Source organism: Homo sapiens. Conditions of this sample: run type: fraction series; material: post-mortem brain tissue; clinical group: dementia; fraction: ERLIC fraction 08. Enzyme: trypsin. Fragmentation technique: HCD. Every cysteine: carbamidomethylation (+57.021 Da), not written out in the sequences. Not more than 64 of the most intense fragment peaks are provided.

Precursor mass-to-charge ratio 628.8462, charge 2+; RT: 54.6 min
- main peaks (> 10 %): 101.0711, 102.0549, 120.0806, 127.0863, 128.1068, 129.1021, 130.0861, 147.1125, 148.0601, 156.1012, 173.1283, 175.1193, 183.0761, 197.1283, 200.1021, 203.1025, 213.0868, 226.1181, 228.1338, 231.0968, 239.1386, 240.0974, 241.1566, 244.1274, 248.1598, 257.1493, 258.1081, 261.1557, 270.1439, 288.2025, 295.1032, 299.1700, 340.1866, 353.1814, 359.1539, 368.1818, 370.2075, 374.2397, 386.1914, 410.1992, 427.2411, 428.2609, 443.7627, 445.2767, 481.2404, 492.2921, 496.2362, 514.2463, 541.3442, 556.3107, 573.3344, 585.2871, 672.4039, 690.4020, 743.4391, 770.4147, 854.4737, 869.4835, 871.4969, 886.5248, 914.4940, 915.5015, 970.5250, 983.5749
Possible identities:
1. (ac)-LTEQAVQAINK (confidence 0.99)
Mods: acetylation on the N-terminus
Formula: C54H93N15O19
Mass error: +0.5 ppm
Matched intensity: 49%
Cleavages seen: 10 of 10
Residues the ladder does not order: none
Fragment ions:
| m/z | ion |
|---|---|
| 101.0711 | imm Q |
| 102.0549 | imm E |
| 128.1068 | a1 |
| 129.1021 | y1-H2O |
| 130.0861 | y1-NH3 |
| 147.1125 | y1 |
| 156.1012 | b1 |
| 239.1386 | b2-H2O |
| 244.1274 | y2-NH3 |
| 257.1493 | b2 |
| 261.1557 | y2 |
| 299.1700 | int. QAV |
| 359.1539 | int. TEQ |
| 368.1818 | b3-H2O |
| 370.2075 | int. AVQA |
| 374.2397 | y3 |
| 386.1914 | b3 |
| 445.2767 | y4 |
| 496.2362 | b4-H2O |
| 514.2463 | b4 |
| 556.3107 | y5-NH3 |
| 573.3344 | y5 |
| 585.2871 | b5 |
| 672.4039 | y6 |
| 743.4391 | y7 |
| 854.4737 | y8-NH3 |
| 871.4969 | y8 |